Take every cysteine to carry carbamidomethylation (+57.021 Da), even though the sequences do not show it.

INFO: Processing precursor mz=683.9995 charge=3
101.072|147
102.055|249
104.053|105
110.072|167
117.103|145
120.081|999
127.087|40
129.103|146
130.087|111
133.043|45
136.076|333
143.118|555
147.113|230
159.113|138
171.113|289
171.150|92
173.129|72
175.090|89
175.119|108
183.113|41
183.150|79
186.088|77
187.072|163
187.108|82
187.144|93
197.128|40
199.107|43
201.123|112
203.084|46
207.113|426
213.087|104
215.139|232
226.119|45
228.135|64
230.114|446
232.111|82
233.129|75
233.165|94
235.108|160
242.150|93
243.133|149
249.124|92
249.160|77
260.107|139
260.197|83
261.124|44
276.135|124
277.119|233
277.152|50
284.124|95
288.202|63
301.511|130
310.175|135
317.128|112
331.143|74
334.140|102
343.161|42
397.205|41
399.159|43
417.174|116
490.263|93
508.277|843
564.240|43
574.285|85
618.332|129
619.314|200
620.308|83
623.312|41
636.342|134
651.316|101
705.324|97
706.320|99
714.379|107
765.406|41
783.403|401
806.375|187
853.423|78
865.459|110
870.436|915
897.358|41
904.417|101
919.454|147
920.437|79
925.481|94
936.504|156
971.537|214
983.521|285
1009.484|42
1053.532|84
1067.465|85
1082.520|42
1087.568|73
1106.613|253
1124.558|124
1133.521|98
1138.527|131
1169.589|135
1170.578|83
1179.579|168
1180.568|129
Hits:
1) AVFEGFTEGEISFQPTYK (99%)
Modified residues: none
Chemical formula: C96H136N20O30
Monoisotopic mass: 2048.9731 Da
Precursor mass error: +1.7 ppm
Source protein: phosphoinositide 5-phosphatase (INPP5B, A0A8V0YD39)
Species: Gallus gallus
Precursor neutral mass: 2048.977 Da
Peaks accounted for:
101.07  immonium Q
102.06  immonium E
120.08  immonium F
129.10  y1-H2O
130.09  y1-NH3
136.08  immonium Y
143.12  a2
147.11  y1
171.11  b2
173.13  int(IS-CO)
183.11  int(IS-H2O)
187.07  int(EG)
199.11  int(PT)
201.12  int(IS)
207.11  int(SF-CO)
215.14  int(EI-CO)
226.12  int(QP)
235.11  int(SF)
243.13  int(EI)
249.12  int(FT)
276.14  int(FQ)
277.12  int(FE)
310.18  y2
334.14  int(FEG)
490.26  y4-H2O
508.28  y4
618.33  y5-H2O
619.31  y5-NH3
636.34  y5
651.32  b6
783.40  y6
870.44  y7
983.52  y8
1067.47  b10
1169.59  y10
1180.57  b11

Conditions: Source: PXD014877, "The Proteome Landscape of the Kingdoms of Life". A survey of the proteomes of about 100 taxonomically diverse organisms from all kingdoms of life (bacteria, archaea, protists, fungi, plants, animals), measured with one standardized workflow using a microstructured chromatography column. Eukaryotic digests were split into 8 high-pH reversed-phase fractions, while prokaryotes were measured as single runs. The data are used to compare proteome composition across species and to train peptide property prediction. Experimental condition: organism: Gallus gallus; fraction: high-pH fraction 7. The digestion used trypsin. Fragmentation by HCD; spectra measured on Q Exactive.